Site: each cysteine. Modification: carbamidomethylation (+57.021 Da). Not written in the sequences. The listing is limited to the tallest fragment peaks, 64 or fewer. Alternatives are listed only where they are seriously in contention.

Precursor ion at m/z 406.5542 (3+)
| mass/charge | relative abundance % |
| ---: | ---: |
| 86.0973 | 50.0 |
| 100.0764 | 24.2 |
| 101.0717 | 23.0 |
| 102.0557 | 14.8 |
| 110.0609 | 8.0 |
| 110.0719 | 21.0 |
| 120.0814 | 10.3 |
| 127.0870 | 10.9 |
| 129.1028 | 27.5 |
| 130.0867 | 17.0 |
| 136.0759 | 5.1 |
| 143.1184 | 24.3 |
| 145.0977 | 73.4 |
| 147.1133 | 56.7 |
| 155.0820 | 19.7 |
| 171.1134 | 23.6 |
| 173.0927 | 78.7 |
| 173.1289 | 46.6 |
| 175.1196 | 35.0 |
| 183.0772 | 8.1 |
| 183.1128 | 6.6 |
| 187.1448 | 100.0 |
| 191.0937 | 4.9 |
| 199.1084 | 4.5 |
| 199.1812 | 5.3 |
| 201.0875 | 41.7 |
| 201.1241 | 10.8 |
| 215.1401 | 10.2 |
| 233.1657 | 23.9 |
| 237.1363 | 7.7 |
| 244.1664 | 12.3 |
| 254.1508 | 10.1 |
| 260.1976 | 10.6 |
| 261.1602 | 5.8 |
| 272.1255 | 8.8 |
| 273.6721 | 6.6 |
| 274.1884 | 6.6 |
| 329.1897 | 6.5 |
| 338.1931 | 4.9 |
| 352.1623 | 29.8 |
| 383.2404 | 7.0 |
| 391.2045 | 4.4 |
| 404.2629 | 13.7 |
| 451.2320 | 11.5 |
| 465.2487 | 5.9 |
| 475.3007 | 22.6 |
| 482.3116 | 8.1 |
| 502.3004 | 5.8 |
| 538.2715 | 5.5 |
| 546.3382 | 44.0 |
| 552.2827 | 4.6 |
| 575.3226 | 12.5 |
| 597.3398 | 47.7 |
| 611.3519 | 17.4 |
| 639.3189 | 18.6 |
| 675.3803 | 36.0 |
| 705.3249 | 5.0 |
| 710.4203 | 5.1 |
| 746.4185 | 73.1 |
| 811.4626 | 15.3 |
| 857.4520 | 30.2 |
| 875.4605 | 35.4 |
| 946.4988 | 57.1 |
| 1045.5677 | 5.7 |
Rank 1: ATVAEAEAATKR
P(correct): 99%
Could also be: none
Precursor error: -0.3 ppm
Matched intensity: 54%
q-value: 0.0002
Organism: Streptomyces rimosus
Measured neutral mass: 1216.641 Da
Stretches of unproven order: A1-T2, T10-K11
Ions assigned:
m/z 175.1196: y1
m/z 404.2629: y3
m/z 475.3007: y4
m/z 546.3382: y5
m/z 273.6721: y5^2
m/z 675.3803: y6
m/z 338.1931: y6^2
m/z 746.4185: y7
m/z 875.4605: y8
m/z 946.4988: y9
m/z 1045.5677: y10
m/z 173.0927: b2
m/z 329.1897: y6-H2O^2
m/z 857.4520: y8-H2O
m/z 155.0820: b2-H2O
m/z 254.1508: b3-H2O
m/z 145.0977: a2
m/z 244.1664: a3
m/z 143.1184: internal-VA-CO
m/z 171.1134: internal-VA
m/z 173.1289: internal-TV-CO
m/z 183.0772: internal-AE-H2O
m/z 183.1128: internal-TV-H2O
m/z 201.0875: internal-AE
m/z 201.1241: internal-TV
m/z 272.1255: internal-AEA
m/z 102.0557: imm. E

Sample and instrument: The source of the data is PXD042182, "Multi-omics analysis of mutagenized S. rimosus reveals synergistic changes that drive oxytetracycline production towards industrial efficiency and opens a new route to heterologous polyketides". The sample was obtained from Streptomyces rimosus subsp. rimosus. Sample conditions: material: cells. Digestion: trypsin. MS/MS acquired on Q Exactive HF. Fragment m/z values are singly charged equivalents where a charge could be assigned, and as recorded otherwise.